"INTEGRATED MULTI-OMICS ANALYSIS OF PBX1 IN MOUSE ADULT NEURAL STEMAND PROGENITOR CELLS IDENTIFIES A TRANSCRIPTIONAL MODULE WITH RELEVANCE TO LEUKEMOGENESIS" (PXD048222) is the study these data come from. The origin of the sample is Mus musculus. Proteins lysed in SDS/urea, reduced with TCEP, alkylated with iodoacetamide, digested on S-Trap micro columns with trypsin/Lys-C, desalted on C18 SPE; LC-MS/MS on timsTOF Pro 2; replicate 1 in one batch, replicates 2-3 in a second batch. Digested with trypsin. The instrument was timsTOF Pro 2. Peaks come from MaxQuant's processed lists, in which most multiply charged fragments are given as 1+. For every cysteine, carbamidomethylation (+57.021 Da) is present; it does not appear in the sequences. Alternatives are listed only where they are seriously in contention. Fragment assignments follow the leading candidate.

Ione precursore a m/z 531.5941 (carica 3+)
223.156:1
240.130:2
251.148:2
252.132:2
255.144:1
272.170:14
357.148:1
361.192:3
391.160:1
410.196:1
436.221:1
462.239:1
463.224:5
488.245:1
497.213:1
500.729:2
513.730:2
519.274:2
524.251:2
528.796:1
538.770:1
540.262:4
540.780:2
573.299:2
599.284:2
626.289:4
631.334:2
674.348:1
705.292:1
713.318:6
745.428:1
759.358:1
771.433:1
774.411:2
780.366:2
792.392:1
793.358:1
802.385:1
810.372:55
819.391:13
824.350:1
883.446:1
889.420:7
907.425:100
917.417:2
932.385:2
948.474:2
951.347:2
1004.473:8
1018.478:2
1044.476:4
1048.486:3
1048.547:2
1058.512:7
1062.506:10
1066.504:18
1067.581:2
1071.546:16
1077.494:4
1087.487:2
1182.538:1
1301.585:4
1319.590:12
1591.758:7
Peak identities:
y2 +PR: 272.170
y7: 819.391
y7++: 410.196
y10 +GAG: 1004.473
b3 +NVF: 361.192
b9: 889.420
y2-NH3: 255.144
y4-NH3++: 252.132
y7-NH3: 802.385
Candidates, best first: {"NVFEVGAGDSPTFPR": "probable"}
Elemental formula: C71H105N19O23
Error: -1.6 ppm
Bonds covered: 5 of 14
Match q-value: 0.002
Species: Mus musculus
Neutral mass: 1591.760 Da